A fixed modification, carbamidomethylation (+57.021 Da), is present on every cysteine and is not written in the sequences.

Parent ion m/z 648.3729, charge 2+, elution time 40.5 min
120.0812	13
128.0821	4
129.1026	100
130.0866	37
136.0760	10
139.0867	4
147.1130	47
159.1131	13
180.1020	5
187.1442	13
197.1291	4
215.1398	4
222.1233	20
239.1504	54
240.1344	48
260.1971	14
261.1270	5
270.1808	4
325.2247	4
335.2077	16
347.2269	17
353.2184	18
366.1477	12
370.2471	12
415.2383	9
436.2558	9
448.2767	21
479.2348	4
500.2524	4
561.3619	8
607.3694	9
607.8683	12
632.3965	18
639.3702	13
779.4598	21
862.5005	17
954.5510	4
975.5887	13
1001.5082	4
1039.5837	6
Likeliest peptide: QKIM[Oxidation]FALTSIK (prob. 0.99)
Modifications: oxidation on M4; Formula: C59H102N14O16S; Monoisotopic mass: 1294.7319 Da; Intensity explained: 81%; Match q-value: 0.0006; Order not shown by the fragments: Q1-K2
Fragment assignments: 120.0812 imm(F), 129.1026 y1-H2O, 130.0866 y1-NH3, 147.1130 y1, 187.1442 internal-LT-CO, 197.1291 internal-LT-H2O, 215.1398 internal-LT, 239.1504 b2-H2O, 240.1344 b2-NH3, 260.1971 y2, 261.1270 internal-IM[Oxidation], 347.2269 y3, 353.2184 b3-NH3, 366.1477 internal-M[Oxidation]FA, 370.2471 b3, 448.2767 y4, 479.2348 internal-IM[Oxidation]FA, 500.2524 b4-NH3, 561.3619 y5, 632.3965 y6, 639.3702 prec-H2O++, 779.4598 y7, 862.5005 y8-CH4SO, 975.5887 y9-CH4SO, 1039.5837 y9

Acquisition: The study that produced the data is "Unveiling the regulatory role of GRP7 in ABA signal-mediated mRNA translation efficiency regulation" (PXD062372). Source species: Arabidopsis thaliana. Conditions of this sample: material: seedlings, 3 days old; strain: Col-0; genotype: pACTIN2::FLAG-eL18y transgenic; extract: anti-FLAG immunoprecipitate; method: in-gel digest, nanoLC-MS/MS Q Exactive. Cleaved with trypsin. The fragmentation method was HCD.